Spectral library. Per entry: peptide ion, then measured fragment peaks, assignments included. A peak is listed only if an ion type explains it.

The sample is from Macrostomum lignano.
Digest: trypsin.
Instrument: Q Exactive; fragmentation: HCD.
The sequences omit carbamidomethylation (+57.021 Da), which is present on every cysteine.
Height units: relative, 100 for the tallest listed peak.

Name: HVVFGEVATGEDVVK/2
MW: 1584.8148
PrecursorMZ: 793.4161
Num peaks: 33
102.056 3 imm. E
110.072 58 imm. H
120.081 16 imm. F
129.102 36 y1-H2O+
130.086 9 y1-NH3+
147.113 17 y1+
187.071 3 int GE
209.140 100 a2+
237.135 81 b2+
246.181 10 y2+
302.098 3 int GED
318.192 41 b3-H2O+
334.140 3 int FGE
336.203 24 b3+
345.250 4 y3+
357.177 5 int GEVA
403.146 5 int TGED
433.209 4 int VFGE
455.276 3 a4+
460.277 6 y4+
483.272 6 b4+
646.342 8 y6+
669.336 7 b6+
747.389 9 y7+
768.405 7 b7+
818.427 10 y8+
839.446 6 b8+
940.493 3 b9+
1103.557 10 y11+
1241.578 6 b12+
1250.628 17 y12+
1349.696 27 y13+
1448.759 3 y14+
How sure: firm